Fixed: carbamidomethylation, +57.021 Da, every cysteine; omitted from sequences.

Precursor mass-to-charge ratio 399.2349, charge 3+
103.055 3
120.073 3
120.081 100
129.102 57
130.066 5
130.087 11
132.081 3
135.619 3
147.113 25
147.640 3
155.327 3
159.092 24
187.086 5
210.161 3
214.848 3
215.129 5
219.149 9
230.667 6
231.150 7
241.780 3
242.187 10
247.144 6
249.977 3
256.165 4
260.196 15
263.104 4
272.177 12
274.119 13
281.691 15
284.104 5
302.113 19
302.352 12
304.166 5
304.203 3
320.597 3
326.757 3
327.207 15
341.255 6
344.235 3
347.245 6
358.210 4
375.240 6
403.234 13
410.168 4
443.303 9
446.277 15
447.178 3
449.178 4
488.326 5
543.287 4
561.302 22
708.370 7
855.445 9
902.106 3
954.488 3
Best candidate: LKVFFDWIK
Estimated probability: 99%
Not ruled out: none
Theoretical neutral mass: 1194.6801 Da
Mass error: +2.3 ppm
Cleavages seen: 7 of 8
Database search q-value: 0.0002
Source protein: Rotenone-insensitive NADH-ubiquinone oxidoreductase, mitochondrial (NDI1, P32340)
Residues: 493-501
Neutral mass: 1194.683 Da
Matched peaks: 120.081 (imm. F), 129.102 (y1-18), 147.113 (y1), 159.092 (imm. W), 561.302 (y4), 302.113 (internal-DW), 446.277 (y3), 260.196 (y2), 274.119 (internal-DW-28), 130.087 (y1-17), 242.187 (b2), 219.149 (internal-VF-28), 855.445 (y6), 708.370 (y5), 247.144 (internal-VF), 375.240 (internal-KVF), 341.255 (b3), 488.326 (b4), 215.129 (y3-17^2), 543.287 (y4-18), 263.104 (internal-FD), 410.168 (internal-FFD)

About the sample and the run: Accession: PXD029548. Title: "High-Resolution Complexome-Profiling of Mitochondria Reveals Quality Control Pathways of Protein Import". In terms of species, the sample is from Saccharomyces cerevisiae. Experimental condition: material: isolated mitochondria; extract: digitonin-solubilised protein complexes, blue native gel slice; fraction: gel slice 113. Enzyme used for proteolysis: trypsin. Tandem mass spectra were obtained on Orbitrap Exploris 480.